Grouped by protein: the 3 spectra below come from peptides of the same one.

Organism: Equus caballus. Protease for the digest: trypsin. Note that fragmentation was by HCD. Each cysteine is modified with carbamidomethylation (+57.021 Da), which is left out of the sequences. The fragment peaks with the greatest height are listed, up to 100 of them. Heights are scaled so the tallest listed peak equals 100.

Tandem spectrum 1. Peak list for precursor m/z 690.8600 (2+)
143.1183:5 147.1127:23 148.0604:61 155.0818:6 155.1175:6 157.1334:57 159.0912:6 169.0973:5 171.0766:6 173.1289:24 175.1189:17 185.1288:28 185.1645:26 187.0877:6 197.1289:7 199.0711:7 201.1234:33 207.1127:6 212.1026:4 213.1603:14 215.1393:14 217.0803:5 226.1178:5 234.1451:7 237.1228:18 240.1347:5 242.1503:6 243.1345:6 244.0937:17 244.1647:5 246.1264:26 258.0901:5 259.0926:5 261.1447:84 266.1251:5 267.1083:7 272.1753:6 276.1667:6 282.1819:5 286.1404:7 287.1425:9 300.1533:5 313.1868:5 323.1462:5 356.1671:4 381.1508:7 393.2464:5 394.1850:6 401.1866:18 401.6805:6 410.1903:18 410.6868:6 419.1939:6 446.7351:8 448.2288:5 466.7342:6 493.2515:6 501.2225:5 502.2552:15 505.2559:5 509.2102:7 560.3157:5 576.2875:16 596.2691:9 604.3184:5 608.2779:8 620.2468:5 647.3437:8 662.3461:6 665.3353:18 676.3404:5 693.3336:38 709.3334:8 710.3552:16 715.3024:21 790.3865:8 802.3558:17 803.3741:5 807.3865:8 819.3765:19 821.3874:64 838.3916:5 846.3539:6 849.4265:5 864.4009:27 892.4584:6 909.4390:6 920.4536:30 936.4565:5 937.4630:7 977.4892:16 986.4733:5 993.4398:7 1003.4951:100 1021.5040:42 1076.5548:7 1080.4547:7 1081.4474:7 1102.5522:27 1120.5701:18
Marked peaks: y1 at 148.0604, y2 at 261.1447, b2 at 185.1288, b3 at 313.1868, b7 at 693.3336, b8 at 821.3874, b9 at 920.4536, b10 at 1021.5040, b11 at 1120.5701, y2-H2O at 243.1345, b8-H2O at 803.3741, b10-H2O at 1003.4951, b10-H2O²⁺ at 502.2552, b11-H2O at 1102.5522, a2 at 157.1334, a7 at 665.3353, a9 at 892.4584, internal VT-CO at 173.1289, internal VL-CO at 185.1645, internal VT at 201.1234, internal VL at 213.1603, internal LQ at 242.1503, internal QD at 244.0937, internal HQ at 266.1251, internal GHQ at 323.1462, internal DAGH at 381.1508, internal AGHQ at 394.1850
Call: ALQDAGHQVTVLE
Estimated probability: 99%

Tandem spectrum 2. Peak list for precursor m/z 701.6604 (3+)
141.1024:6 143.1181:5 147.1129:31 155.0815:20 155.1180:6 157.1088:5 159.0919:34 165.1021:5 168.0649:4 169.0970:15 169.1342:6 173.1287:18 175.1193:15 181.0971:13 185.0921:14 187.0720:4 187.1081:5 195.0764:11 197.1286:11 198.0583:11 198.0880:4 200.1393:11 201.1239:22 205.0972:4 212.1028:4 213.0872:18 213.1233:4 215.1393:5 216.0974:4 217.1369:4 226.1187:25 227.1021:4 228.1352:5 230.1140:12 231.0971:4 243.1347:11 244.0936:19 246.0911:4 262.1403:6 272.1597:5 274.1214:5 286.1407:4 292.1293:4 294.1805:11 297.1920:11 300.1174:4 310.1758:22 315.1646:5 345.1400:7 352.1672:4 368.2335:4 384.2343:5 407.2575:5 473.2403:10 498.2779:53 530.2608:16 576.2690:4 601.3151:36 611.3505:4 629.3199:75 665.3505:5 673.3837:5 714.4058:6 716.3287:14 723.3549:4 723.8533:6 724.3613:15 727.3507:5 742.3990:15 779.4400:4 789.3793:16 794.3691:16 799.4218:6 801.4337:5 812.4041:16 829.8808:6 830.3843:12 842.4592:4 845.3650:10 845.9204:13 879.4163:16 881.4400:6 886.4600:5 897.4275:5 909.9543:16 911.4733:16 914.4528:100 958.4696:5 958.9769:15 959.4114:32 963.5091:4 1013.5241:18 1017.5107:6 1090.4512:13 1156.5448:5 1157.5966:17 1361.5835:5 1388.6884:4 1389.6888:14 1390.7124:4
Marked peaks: y1 at 147.1129, y2 at 310.1758, y3 at 473.2403, y4 at 530.2608, y6 at 716.3287, y7 at 845.3650, y8 at 959.4114, y9 at 1090.4512, y12 at 1361.5835, b4 at 384.2343, b5 at 498.2779, b6 at 629.3199, b6²⁺ at 315.1646, b7 at 742.3990, b8 at 799.4218, b9 at 914.4528, b10 at 1013.5241, b9-NH3 at 897.4275, a7 at 714.4058, a9 at 886.4600, internal GAV at 228.1352, internal DAG at 244.0936, internal IGD at 286.1407, internal AGY at 292.1293
Call: RGAVNMIGDVMNEDAGYYK
Estimated probability: 99%

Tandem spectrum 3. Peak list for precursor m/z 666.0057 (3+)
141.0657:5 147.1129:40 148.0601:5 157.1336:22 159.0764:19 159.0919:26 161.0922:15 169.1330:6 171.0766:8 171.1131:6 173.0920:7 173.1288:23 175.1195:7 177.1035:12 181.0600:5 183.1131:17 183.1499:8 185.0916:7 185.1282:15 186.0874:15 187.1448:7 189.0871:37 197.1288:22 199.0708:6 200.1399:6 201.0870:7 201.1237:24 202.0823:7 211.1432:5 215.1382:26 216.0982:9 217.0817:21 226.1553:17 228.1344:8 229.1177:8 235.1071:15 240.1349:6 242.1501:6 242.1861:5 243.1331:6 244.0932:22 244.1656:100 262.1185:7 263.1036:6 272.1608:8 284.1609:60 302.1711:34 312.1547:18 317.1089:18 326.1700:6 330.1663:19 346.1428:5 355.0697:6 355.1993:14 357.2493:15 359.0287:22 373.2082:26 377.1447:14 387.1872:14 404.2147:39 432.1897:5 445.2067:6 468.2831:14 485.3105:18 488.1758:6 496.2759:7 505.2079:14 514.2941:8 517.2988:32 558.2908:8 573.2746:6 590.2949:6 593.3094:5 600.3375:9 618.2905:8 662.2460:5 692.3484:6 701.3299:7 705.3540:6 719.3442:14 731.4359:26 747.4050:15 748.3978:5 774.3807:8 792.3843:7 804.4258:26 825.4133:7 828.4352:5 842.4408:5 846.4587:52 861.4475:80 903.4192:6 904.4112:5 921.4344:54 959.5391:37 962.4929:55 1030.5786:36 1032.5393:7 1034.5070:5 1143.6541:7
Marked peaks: y1 at 147.1129, y2 at 244.1656, y3 at 357.2493, y4 at 485.3105, y5 at 600.3375, y6 at 747.4050, y7 at 804.4258, y8 at 861.4475, y9 at 962.4929, b2 at 242.1861, b5 at 558.2908, b6 at 705.3540, b7 at 792.3843, b8 at 921.4344, b9 at 1034.5070, y2-H2O at 226.1553, y4-NH3 at 468.2831, b7-H2O at 774.3807, b8-H2O at 903.4192, b8-NH3 at 904.4112, internal TGG at 216.0982, internal GGF at 262.1185, internal ITG at 272.1608, internal SEI-H2O at 312.1547, internal SND at 317.1089, internal SEI at 330.1663, internal NDF at 377.1447, internal KSND at 445.2067
Call: LKSNDFSEITGGFDQLPK
Estimated probability: 99%

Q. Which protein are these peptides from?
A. Amine oxidase (LOC100147151, F7CWC8).

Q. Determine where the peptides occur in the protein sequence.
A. ALQDAGHQVTVLE (75-87), RGAVNMIGDVMNEDAGYYK (221-239), LKSNDFSEITGGFDQLPK (252-269).

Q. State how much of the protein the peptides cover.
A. Covered residues: 50/530 (9%).